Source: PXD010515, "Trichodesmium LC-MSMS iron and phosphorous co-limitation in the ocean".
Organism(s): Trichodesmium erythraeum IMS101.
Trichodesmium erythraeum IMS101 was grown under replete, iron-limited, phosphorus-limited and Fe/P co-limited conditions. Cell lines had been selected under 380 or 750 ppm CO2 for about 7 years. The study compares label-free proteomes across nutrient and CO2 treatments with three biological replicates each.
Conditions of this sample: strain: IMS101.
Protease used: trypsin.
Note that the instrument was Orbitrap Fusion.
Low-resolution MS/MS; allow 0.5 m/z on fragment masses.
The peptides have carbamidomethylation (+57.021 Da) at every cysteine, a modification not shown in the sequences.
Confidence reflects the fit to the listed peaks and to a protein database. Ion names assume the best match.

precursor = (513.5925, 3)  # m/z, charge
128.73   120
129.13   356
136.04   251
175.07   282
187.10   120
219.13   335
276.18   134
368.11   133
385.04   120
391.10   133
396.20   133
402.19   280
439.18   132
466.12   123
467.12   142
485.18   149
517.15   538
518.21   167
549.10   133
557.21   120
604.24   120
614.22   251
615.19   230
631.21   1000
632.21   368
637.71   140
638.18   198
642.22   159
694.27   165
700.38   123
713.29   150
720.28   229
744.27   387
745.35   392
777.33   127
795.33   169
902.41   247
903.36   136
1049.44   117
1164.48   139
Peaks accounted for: y1 at 175.07 | y3 at 402.19 | y4 at 517.15 | y5 at 631.21 | y6 at 744.27 | y8 at 902.41 | y9 at 1049.44 | y10 at 1164.48 | y12^2 at 720.28 | b6 at 694.27 | b7 at 795.33 | y5-17 at 614.22 | y11-18^2 at 637.71 | b7-18 at 777.33 | a2 at 219.13 | y4+i at 518.21 | y5+i at 632.21 | y8+i at 903.36
Proposed peptide: VFKDM(ox)GTLNDNIR, 99%
Mods: oxidation on M5 | Calculated monoisotopic mass: 1537.7559 Da | Mass error: -0.1 ppm | Share of listed intensity explained: 58% | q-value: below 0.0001 | Species: Trichodesmium erythraeum | Order taken from the database: F2-K3, N11-I12